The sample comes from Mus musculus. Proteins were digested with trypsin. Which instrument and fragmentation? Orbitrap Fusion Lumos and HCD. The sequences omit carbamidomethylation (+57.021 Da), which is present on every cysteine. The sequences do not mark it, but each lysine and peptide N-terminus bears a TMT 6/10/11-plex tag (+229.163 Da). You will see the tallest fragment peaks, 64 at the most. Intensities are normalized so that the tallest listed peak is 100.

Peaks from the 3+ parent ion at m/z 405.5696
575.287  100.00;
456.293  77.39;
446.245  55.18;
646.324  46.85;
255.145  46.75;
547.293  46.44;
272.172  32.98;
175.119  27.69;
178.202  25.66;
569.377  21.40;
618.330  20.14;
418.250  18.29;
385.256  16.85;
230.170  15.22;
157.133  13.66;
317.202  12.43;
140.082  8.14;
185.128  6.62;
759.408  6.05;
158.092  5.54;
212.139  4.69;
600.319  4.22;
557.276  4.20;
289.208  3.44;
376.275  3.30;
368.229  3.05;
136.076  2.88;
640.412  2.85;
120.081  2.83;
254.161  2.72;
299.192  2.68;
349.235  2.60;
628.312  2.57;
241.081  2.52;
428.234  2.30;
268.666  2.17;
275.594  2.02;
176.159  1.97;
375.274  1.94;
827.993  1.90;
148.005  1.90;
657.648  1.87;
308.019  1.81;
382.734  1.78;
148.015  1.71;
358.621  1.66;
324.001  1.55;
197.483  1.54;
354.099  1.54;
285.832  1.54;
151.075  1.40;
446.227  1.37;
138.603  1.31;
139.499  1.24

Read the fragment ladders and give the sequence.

The precursor appears at m/z 405.5696 with charge 3+; its neutral mass is 1213.687 Da.

y ladder, starting at 19.018 for water plus a proton, read from the C-terminus:
y1 175.119: +156.101 = R
y2 272.172: +97.053 = P
y3 385.256: +113.084 = L/I
y4 456.293: +71.037 = A
y5 569.377: +113.084 = L/I
y6 640.412: +71.035 = A
Delta (MH+ - last y): 574.28 = a stretch that the mass alone does not identify

b series, read from the N-terminus, beginning at a proton (1.007):
b1 317.202: +316.195 = S with the terminal +229.16
b2 446.245: +129.043 = E
b3 575.287: +129.042 = E
b4 646.324: +71.037 = A
b5 759.408: +113.084 = L/I

SEEALALPR, calculated mass 1213.687 Da, is the peptide that was matched. Caveat: nothing in these steps tells L from I.

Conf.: 99%
Annotated peaks:
  157.133 internal AL-CO
  158.092 y1-NH3
  175.119 y1
  185.128 internal AL
  230.170 tag ion
  254.161 y2-H2O
  255.145 y2-NH3
  272.172 y2
  289.208 a1
  317.202 b1
  368.229 y3-NH3
  385.256 y3
  418.250 a2
  428.234 b2-H2O
  446.245 b2
  456.293 y4
  547.293 a3
  557.276 b3-H2O
  569.377 y5
  575.287 b3
  618.330 a4
  628.312 b4-H2O
  640.412 y6
  646.324 b4
  759.408 b5